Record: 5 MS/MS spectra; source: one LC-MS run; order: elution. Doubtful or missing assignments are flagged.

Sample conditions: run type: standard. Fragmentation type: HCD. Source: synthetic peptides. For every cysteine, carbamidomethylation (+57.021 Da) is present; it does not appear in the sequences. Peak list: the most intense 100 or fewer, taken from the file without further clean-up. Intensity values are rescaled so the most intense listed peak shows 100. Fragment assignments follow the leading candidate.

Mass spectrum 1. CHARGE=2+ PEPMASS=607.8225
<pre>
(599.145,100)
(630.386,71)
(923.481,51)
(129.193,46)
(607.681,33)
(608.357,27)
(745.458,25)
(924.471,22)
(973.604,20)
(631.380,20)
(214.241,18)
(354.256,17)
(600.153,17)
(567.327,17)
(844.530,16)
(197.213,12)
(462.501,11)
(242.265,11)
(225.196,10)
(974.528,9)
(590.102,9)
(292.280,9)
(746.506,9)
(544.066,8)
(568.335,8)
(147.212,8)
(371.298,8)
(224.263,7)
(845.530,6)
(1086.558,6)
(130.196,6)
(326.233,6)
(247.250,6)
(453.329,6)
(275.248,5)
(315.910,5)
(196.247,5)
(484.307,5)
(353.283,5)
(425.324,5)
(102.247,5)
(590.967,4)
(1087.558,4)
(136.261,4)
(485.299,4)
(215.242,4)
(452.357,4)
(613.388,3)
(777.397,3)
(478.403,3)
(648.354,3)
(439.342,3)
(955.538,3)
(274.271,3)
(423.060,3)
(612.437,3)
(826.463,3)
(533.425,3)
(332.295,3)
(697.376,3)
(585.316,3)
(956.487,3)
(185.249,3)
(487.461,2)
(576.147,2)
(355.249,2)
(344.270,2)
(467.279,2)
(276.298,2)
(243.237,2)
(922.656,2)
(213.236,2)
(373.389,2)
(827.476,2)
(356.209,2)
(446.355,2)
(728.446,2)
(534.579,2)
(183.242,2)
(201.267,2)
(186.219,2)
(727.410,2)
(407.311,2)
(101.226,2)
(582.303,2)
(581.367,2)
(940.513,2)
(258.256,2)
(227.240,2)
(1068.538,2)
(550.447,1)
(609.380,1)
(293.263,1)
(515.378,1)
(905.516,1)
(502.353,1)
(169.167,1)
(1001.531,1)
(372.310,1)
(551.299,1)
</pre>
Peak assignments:
1086.558 → y(10)
1068.538 → b(10)
956.487 → y(9)-NH3
1087.558 → y(10) iso1
Suggested sequence: QLEVDPSNGKK
Confidence in the match: 60%
Close rivals: anything else - 40%

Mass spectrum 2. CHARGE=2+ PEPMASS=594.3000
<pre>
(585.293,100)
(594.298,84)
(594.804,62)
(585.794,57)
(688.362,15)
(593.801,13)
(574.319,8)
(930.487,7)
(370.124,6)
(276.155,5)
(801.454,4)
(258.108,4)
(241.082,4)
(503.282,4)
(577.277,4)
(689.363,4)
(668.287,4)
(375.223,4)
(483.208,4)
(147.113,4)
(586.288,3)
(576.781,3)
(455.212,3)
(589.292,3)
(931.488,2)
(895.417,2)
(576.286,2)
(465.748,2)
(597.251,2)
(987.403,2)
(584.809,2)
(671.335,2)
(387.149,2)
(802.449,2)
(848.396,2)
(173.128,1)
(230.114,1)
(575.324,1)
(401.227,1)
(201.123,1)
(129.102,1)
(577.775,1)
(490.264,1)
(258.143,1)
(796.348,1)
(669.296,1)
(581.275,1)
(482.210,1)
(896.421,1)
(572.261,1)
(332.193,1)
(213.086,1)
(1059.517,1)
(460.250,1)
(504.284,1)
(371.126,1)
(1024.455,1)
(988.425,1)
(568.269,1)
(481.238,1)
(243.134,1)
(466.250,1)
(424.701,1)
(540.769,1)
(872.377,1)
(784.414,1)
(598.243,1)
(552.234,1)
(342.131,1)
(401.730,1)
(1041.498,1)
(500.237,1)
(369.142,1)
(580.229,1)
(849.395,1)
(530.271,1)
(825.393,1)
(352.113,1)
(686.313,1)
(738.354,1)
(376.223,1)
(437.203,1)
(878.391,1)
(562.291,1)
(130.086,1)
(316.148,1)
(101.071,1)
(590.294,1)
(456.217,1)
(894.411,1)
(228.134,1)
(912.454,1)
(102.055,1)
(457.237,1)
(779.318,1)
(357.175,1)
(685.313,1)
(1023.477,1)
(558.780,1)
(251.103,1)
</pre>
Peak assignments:
147.113 → y(1) +K
276.155 → y(2) +E
375.223 → y(3) +V
503.282 → y(4) +Q
574.319 → y(5) +A
688.362 → y(6) +N
801.454 → y(7) +L
401.227 → y(7)²⁺
930.487 → y(8) +E
465.748 → y(8)²⁺
530.271 → y(9)²⁺ +E
258.108 → b(2) +QE
387.149 → b(3) +E
500.237 → b(4) +L
685.313 → b(6) +NA
129.102 → y(1)-H2O
130.086 → y(1)-NH3
258.143 → y(2)-H2O
671.335 → y(6)-NH3
784.414 → y(7)-NH3
457.237 → y(8)-NH3²⁺
241.082 → b(2)-NH3
369.142 → b(3)-H2O
370.124 → b(3)-NH3
483.208 → b(4)-NH3
597.251 → b(5)-NH3
668.287 → b(6)-NH3
796.348 → b(7)-NH3
895.417 → b(8)-NH3
1023.477 → b(9)-H2O
1024.455 → b(9)-NH3
101.071 → a(1)
230.114 → a(2)
585.293 → precursor-H2O²⁺
594.298 → precursor²⁺
228.134 → int LN
243.134 → int EL
357.175 → int ELN
102.055 → Imm-E
371.126 → b(3)-NH3 iso1
376.223 → y(3) iso1
401.730 → y(7)²⁺ iso1
466.250 → y(8)²⁺ iso1
504.284 → y(4) iso1
575.324 → y(5) iso1
585.794 → precursor-H2O²⁺ iso1
594.804 → precursor²⁺ iso1
669.296 → b(6)-NH3 iso1
689.363 → y(6) iso1
896.421 → b(8)-NH3 iso1
931.488 → y(8) iso1
Suggested sequence: QEELNAQVEK
Confidence in the match: 99%
Close rivals: none
Modified residues: none; Monoisotopic mass: 1186.5830 Da; Mass error: +2.1 ppm

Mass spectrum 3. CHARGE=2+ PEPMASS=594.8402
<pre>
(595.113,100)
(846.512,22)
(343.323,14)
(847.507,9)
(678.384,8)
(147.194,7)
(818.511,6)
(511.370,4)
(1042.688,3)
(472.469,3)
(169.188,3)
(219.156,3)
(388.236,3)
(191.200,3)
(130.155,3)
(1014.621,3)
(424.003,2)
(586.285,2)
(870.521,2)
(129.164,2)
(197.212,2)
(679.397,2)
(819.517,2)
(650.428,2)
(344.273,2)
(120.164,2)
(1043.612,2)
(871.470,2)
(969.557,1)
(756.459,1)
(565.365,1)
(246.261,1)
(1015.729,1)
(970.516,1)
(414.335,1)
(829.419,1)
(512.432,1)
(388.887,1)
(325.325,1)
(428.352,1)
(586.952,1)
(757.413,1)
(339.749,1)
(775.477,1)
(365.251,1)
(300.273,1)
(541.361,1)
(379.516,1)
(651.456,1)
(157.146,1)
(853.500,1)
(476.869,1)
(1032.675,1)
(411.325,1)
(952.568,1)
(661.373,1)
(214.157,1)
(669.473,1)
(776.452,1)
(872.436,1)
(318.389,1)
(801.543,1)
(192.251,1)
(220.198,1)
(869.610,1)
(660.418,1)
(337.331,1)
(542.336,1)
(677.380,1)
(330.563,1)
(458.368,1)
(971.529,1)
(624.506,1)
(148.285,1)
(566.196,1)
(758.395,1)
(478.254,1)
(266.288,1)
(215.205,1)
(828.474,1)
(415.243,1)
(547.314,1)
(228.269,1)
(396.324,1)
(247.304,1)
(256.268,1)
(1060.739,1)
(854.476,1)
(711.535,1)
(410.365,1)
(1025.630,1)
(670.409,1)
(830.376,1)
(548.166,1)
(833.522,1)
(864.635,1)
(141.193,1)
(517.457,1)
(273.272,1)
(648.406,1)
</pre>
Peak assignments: none made
Suggested sequence: unidentified

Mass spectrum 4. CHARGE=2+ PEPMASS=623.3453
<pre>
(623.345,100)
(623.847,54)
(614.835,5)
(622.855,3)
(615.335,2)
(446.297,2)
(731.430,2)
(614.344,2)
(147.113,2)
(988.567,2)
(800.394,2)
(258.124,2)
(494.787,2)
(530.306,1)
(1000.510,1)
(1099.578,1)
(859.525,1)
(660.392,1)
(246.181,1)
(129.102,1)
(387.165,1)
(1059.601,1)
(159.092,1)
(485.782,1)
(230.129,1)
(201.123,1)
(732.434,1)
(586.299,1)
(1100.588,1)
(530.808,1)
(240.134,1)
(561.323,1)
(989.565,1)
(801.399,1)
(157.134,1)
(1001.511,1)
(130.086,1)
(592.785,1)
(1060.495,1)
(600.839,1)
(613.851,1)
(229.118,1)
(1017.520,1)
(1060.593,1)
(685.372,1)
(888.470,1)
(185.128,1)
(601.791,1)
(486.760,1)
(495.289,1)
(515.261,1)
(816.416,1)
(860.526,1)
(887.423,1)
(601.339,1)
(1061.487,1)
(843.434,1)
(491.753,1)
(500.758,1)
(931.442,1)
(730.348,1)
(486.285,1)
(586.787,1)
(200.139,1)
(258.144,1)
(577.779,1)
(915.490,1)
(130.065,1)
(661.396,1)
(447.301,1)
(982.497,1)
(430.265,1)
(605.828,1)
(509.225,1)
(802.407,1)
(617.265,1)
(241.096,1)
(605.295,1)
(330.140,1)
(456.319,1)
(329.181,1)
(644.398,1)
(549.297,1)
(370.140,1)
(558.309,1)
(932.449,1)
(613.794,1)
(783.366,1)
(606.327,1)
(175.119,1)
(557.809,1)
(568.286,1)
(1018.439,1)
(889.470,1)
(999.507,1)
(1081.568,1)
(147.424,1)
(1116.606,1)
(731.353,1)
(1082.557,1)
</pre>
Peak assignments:
147.113 → y(1) +K
246.181 → y(2) +V
446.297 → y(4) +SL
561.323 → y(5) +D
660.392 → y(6) +V
731.430 → y(7) +A
859.525 → y(8) +K
430.265 → y(8)²⁺
988.567 → y(9) +E
494.787 → y(9)²⁺
1059.601 → y(10) +A
530.306 → y(10)²⁺
258.124 → b(2) +WA
387.165 → b(3) +E
515.261 → b(4) +K
586.299 → b(5) +A
685.372 → b(6) +V
800.394 → b(7) +D
887.423 → b(8) +S
1000.510 → b(9) +L
500.758 → b(9)²⁺
1099.578 → b(10) +V
129.102 → y(1)-H2O
130.086 → y(1)-NH3
485.782 → y(9)-H2O²⁺
568.286 → b(5)-H2O
783.366 → b(7)-NH3
982.497 → b(9)-H2O
491.753 → b(9)-H2O²⁺
1081.568 → b(10)-H2O
1082.557 → b(10)-NH3
230.129 → a(2)
614.344 → precursor-H2O²⁺
614.835 → precursor-NH3²⁺
623.345 → precursor²⁺
200.139 → int KA
201.123 → int SL
240.134 → int EK-H2O
258.144 → int EK
329.181 → int AEK
159.092 → Imm-W
447.301 → y(4) iso1
486.285 → y(9)-H2O²⁺ iso1
495.289 → y(9)²⁺ iso1
530.808 → y(10)²⁺ iso1
615.335 → precursor-NH3²⁺ iso1
623.847 → precursor²⁺ iso1
661.396 → y(6) iso1
732.434 → y(7) iso1
801.399 → b(7) iso1
802.407 → b(7) iso2
860.526 → y(8) iso1
989.565 → y(9) iso1
1001.511 → b(9) iso1
1100.588 → b(10) iso1
Suggested sequence: WAEKAVDSLVK
Confidence in the match: 99%
Close rivals: none
Modified residues: none; Monoisotopic mass: 1244.6765 Da; Mass error: -0.4 ppm

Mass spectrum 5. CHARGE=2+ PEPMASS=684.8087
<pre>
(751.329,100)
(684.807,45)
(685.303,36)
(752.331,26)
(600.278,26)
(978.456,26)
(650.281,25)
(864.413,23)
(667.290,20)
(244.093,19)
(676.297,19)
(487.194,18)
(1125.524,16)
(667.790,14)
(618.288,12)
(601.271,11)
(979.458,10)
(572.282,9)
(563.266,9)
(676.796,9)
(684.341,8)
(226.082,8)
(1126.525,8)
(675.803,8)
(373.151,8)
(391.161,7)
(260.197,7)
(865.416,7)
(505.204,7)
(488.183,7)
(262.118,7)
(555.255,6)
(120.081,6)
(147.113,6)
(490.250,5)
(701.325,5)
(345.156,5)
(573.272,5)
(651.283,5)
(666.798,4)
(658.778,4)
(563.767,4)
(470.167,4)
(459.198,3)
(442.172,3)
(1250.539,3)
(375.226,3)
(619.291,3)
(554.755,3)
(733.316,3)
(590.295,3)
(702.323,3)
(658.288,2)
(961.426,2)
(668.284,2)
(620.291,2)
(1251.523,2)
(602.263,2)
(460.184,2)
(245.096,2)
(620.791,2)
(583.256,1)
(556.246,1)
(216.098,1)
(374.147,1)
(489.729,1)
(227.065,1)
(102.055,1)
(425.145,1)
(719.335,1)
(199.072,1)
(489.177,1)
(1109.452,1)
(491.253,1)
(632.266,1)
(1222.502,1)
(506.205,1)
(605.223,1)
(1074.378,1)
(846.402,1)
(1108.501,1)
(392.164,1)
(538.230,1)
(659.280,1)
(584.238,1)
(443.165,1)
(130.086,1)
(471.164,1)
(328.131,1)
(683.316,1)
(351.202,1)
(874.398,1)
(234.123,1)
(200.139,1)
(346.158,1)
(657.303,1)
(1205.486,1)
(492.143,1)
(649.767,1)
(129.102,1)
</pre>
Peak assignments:
147.113 → y(1) +K
260.197 → y(2) +L
375.226 → y(3) +D
490.250 → y(4) +D
650.281 → y(5) +C
751.329 → y(6) +T
864.413 → y(7) +I
978.456 → y(8) +N
489.729 → y(8)²⁺
1125.524 → y(9) +F
563.266 → y(9)²⁺
244.093 → b(2) +EN
391.161 → b(3) +F
505.204 → b(4) +N
618.288 → b(5) +I
719.335 → b(6) +T
1222.502 → b(10)
129.102 → y(1)-H2O
130.086 → y(1)-NH3
632.266 → y(5)-H2O
733.316 → y(6)-H2O
846.402 → y(7)-H2O
961.426 → y(8)-NH3
1108.501 → y(9)-NH3
554.755 → y(9)-NH3²⁺
226.082 → b(2)-H2O
227.065 → b(2)-NH3
373.151 → b(3)-H2O
487.194 → b(4)-H2O
600.278 → b(5)-H2O
701.325 → b(6)-H2O
1205.486 → b(10)-NH3
102.055 → a(1)
216.098 → a(2)
590.295 → a(5)
675.803 → precursor-H2O²⁺
676.297 → precursor-NH3²⁺
684.807 → precursor²⁺
234.123 → int NF-CO
262.118 → int NF
492.143 → int TCDD
120.081 → Imm-F
245.096 → b(2) iso1
392.164 → b(3) iso1
491.253 → y(4) iso1
506.205 → b(4) iso1
563.767 → y(9)²⁺ iso1
619.291 → b(5) iso1
620.291 → b(5) iso2
651.283 → y(5) iso1
676.796 → precursor-NH3²⁺ iso1
685.303 → precursor²⁺ iso1
702.323 → b(6)-H2O iso1
752.331 → y(6) iso1
865.416 → y(7) iso1
979.458 → y(8) iso1
1126.525 → y(9) iso1
Suggested sequence: ENFNITCDDLK
Confidence in the match: 99%
Close rivals: none
Modified residues: only the fixed ones; Monoisotopic mass: 1367.6027 Da; Mass error: +0.1 ppm